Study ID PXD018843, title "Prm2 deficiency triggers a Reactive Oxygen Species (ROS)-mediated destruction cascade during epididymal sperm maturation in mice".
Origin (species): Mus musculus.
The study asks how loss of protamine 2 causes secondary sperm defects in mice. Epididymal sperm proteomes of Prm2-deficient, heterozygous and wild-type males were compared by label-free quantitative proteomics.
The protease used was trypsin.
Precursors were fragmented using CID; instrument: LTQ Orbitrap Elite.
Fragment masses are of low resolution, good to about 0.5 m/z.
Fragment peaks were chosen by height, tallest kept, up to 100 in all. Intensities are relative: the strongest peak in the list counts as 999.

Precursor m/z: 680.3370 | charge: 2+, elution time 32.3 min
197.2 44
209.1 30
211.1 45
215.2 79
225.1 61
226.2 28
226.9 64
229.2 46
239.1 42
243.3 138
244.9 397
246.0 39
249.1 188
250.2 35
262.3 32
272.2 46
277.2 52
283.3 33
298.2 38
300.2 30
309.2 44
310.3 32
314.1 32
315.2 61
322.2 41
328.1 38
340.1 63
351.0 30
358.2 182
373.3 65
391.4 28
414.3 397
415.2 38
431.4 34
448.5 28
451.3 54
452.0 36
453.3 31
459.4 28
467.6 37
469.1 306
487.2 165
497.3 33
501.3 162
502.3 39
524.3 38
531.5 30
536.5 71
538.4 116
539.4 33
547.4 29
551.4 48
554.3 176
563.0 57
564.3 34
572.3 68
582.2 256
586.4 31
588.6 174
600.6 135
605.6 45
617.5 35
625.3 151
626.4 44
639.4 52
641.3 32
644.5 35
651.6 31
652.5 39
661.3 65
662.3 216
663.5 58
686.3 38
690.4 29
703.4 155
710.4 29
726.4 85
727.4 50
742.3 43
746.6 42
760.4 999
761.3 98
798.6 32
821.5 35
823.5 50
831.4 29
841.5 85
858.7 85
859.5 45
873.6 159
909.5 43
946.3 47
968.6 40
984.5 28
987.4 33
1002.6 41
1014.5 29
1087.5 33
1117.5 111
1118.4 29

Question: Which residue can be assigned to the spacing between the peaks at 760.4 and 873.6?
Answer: The spacing of 113.2 matches leucine or isoleucine (L/I), whose residue mass is 113.1.

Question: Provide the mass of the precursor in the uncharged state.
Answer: It comes to 1358.659 Da, via (m/z − 1.00728) × 2.

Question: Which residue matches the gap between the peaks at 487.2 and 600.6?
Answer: Observed 113.4, residue mass 113.1, matched to leucine or isoleucine (L/I).

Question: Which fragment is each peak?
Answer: {"215.2": "a2", "225.1": "b2-H2O", "243.3": "b2", "300.2": "y3-NH3", "340.1": "b3-H2O", "358.2": "b3", "414.3": "y4", "415.2": "y4 isotope", "469.1": "b4-H2O", "487.2": "b4", "501.3": "y5", "502.3": "y5 isotope", "572.3": "a5", "582.2": "b5-H2O", "588.6": "y6", "600.6": "b5", "639.4": "b6-H2O", "703.4": "y7", "760.4": "y8", "761.3": "y8 isotope", "841.5": "b8-H2O", "873.6": "y9", "946.3": "b9", "984.5": "y10-H2O", "1002.6": "y10", "1117.5": "y11", "1118.4": "y11 isotope"}

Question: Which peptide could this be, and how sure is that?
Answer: EIDEIGDSSPGLK [0.99]

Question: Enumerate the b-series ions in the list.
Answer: b2, b3, b4, b5 and b9.

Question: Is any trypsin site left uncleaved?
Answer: Zero.

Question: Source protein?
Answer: Doublecortin domain-containing protein 2C (Dcdc2c, Q9D1B8), residues 325 to 337.